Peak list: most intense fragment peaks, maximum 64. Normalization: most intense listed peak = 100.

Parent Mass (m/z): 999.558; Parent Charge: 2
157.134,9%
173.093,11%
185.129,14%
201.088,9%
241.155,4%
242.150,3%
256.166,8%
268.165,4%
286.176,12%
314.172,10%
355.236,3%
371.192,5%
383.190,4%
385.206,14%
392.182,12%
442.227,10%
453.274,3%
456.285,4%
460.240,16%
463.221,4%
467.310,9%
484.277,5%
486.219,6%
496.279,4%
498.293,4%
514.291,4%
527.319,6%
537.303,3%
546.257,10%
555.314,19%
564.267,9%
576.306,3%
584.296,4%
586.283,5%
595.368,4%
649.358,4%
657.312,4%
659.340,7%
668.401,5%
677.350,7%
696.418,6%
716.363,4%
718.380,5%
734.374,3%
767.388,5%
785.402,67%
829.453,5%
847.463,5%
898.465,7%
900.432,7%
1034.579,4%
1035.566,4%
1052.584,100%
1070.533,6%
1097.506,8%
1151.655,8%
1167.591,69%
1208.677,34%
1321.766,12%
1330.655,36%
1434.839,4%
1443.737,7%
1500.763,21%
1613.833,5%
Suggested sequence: TALYDLLGVPSTATQAQIK[Label:13C(6)15N(2)]
Posterior probability: 0.99
Formula: C83[13C]6H148N20[15N]2O29
Intensity explained: 39%
Backbone bonds with an ion: 10 of 18
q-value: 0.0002
Organism: Homo sapiens
Observed mass: 1997.101 Da
Ion assignments: 173.09 [b2], 268.17 [b3-H2O], 286.18 [b3], 392.18 [internal-LYD], 463.22 [internal-ALYD], 467.31 [y4], 546.26 [b5-H2O], 564.27 [b5], 586.28 [internal-PSTATQ], 595.37 [y5], 649.36 [a6], 659.34 [b6-H2O], 677.35 [b6], 696.42 [y6], 829.45 [b8-H2O], 847.46 [b8], 1034.58 [y10-H2O], 1035.57 [y10-NH3], 1052.58 [y10], 1151.66 [y11], 1208.68 [y12], 1321.77 [y13], 1434.84 [y14]

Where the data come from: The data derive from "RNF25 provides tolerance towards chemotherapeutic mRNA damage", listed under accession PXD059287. The sample under study is from Homo sapiens. Conditions of this sample: strain: HAP1; material: cells; dose: 5 µM; time: 4 hours; extract: diGly (ubiquitin remnant) peptide enrichment. Proteins were cut into peptides with trypsin. How were the spectra acquired? On Q Exactive Plus, using HCD.